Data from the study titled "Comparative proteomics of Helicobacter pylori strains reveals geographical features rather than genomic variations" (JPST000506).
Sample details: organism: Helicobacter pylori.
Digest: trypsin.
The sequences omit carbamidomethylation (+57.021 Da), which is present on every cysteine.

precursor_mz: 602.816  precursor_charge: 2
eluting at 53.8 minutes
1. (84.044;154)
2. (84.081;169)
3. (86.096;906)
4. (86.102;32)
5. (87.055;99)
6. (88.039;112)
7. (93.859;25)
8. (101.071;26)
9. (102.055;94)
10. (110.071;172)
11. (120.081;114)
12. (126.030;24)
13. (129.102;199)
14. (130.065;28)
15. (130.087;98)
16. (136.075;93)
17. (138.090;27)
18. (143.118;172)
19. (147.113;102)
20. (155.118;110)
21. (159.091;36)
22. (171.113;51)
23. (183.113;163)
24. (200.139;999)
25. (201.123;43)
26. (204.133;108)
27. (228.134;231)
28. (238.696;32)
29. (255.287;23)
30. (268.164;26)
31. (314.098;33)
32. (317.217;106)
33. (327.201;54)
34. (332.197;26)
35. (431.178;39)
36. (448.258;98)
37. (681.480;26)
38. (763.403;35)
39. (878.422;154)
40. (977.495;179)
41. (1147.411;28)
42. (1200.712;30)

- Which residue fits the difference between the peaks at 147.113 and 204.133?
  The distance between the peaks is 57.020, which fits the residue mass of glycine (G), 57.021.

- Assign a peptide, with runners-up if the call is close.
  NLVDSEVMLGK (firm, 99%)

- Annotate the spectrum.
  200.139 a2; 86.096 imm L/I; 228.134 b2; 129.102 y1-H2O; 977.495 y9; 143.118 int. LG-CO; 84.081 imm K-NH3; 878.422 y8; 84.044 imm E-H2O; 88.039 imm D; 204.133 y2; 317.217 y3; 147.113 y1; 87.055 a1; 448.258 y4; 130.087 y1-NH3; 102.055 imm E; 327.201 b3; 171.113 int. LG; 431.178 int. VDSE; 763.403 y7